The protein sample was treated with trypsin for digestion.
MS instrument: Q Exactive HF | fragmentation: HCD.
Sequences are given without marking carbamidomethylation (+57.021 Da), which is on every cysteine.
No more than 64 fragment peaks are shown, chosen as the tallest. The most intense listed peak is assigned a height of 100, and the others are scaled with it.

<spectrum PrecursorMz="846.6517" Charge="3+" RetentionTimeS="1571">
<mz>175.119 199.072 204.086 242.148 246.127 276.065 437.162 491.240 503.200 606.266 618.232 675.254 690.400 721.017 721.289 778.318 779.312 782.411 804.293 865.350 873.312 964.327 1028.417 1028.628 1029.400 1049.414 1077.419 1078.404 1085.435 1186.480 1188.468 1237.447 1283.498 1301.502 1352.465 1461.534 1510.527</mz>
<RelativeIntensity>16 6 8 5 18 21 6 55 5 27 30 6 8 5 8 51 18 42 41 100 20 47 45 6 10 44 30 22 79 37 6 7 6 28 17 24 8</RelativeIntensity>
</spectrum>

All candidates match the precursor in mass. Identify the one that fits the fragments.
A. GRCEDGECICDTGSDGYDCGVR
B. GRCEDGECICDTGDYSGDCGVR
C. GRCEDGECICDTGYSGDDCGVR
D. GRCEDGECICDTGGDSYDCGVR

Candidate C: GRCEDGECICDTGYSGDDCGVR. For the b and y ions, the match counts are 18 for A, 18 for B, 21 for C and 18 for D.

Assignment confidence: confident, 99%
Identified fragments:
* 175.119 = y1
* 246.127 = y4++
* 276.065 = CD internal
* 491.240 = y4
* 503.200 = b4
* 606.266 = y5
* 618.232 = b5
* 675.254 = b6
* 721.289 = y6
* 778.318 = y7
* 779.312 = y14-NH3++
* 804.293 = b7
* 865.350 = y8
* 964.327 = b8
* 1028.417 = y9
* 1049.414 = a9
* 1077.419 = b9
* 1085.435 = y10
* 1186.480 = y11
* 1237.447 = b10
* 1283.498 = y12-H2O
* 1301.502 = y12
* 1352.465 = b11
* 1461.534 = y13
* 1510.527 = b13